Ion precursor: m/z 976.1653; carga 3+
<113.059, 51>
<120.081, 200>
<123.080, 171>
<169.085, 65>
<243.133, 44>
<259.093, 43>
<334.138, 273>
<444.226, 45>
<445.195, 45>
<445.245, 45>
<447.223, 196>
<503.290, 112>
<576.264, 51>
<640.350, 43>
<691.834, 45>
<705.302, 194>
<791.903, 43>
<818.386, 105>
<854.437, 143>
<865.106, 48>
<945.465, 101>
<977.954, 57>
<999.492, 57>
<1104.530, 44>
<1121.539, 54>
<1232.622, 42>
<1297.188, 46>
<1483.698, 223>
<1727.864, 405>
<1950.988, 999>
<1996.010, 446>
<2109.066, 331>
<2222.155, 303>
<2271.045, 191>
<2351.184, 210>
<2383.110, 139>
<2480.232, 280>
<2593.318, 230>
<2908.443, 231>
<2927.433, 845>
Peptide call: (ac)-SGFLEELLGDKLVTGGGEEVDVHSLGAR - good, 90%
Chemical formula: C127H204N34O45
Theoretical neutral mass: 2925.4720 Da
Intensity explained: 50%
Backbone bonds with an ion: 12 of 27
From protein: Nucleoredoxin (Nxn, P97346)
Location: 2-29
Organism: Mus musculus
Observed mass: 2925.474 Da
What each peak is: 503.290 = y5, 640.350 = y6, 854.437 = y8, 691.834 = y14++, 1483.698 = y15, 791.903 = y16++, 1996.010 = y20, 2109.066 = y21, 2222.155 = y22, 2351.184 = y23, 2480.232 = y24, 2593.318 = y25, 1297.188 = y25++, 334.138 = b3, 447.223 = b4, 576.264 = b5, 705.302 = b6, 818.386 = b7, 243.133 = int LE, 259.093 = int EE, 120.081 = immonium F

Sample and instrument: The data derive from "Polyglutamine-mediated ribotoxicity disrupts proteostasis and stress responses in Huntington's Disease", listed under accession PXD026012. Species in the dataset: Homo sapiens and Mus musculus. Sample conditions: method: HCD, Orbitrap MS/MS peak list (MaxQuant). Digestion protease: trypsin. The peak lists were processed by MaxQuant, which moves fragments of known charge to their 1+ m/z.